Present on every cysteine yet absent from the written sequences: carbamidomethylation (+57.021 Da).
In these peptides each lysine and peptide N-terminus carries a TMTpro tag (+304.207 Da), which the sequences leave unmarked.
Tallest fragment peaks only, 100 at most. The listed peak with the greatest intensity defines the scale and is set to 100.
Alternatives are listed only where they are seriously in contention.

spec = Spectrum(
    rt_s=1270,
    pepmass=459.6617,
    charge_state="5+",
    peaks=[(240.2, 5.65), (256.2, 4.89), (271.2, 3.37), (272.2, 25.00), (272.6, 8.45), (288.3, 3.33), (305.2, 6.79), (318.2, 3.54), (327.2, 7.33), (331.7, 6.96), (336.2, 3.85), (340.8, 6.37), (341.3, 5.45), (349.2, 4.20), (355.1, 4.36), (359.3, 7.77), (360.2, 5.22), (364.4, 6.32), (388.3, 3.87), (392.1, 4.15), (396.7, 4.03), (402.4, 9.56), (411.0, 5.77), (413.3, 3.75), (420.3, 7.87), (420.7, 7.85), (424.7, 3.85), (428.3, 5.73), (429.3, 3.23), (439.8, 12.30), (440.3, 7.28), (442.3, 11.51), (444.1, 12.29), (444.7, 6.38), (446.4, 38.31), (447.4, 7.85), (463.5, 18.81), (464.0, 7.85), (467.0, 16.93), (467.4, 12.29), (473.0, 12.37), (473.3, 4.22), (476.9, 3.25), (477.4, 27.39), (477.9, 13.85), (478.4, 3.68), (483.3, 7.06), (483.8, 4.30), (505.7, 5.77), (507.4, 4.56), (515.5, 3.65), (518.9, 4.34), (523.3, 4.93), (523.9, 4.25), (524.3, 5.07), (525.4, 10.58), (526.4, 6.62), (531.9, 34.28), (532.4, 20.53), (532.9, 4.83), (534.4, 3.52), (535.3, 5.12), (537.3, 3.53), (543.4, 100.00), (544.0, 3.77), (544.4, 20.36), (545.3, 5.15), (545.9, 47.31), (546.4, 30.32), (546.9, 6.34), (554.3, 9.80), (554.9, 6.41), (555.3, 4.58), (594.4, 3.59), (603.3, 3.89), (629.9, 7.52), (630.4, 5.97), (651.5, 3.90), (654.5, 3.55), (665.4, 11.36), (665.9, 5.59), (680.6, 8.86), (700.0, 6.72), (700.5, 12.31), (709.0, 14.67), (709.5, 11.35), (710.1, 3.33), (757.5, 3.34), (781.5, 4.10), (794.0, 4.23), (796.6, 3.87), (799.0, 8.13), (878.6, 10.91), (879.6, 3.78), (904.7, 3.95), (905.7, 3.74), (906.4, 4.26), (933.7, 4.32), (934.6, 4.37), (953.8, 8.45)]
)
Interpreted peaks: 288.3 [y(2) +IR]; 359.3 [y(3) +A]; 446.4 [y(4) +S]; 543.4 [y(5) +P]; 272.2 [y(5)(2+)]; 680.6 [y(6) +H]; 781.5 [y(7) +T]; 878.6 [y(8) +P]; 439.8 [y(8)(2+)]; 554.3 [y(11)(2+) +AAS]; 402.4 [b(1) +P]; 515.5 [b(2) +I]; 953.8 [b(6)]; 477.4 [b(6)(2+)]; 545.9 [b(7)(2+) +H]; 665.4 [b(10)(2+) +PAA]; 444.1 [b(10)(3+)]; 709.0 [b(11)(2+) +S]; 525.4 [y(5)-H2O]; 799.0 [b(13)-H2O(2+)]; 447.4 [y(4) 13C]; 879.6 [y(8) 13C]
Peptide matches:
  PIRPGQHPAASPTHPSAIR [99%]
Intensity explained: 41%; Source protein: Kinesin-1 heavy chain (KIF5B, P33176); Taxon: Homo sapiens; Neutral mass: 2293.272 Da

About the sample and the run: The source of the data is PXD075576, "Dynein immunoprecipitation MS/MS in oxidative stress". Sample organism: Homo sapiens. The study examines how oxidative stress triggers dynein-driven perinuclear clustering of organelles and whether this changes dynein's protein interactions. Dynein was immunoprecipitated from human cells under oxidative stress and control conditions, and co-precipitated proteins were quantified by TMT multiplexing. The digesting enzyme was trypsin. These are HCD spectra acquired on Orbitrap Eclipse. Fragments were measured at unit resolution, so match them within 0.5 m/z.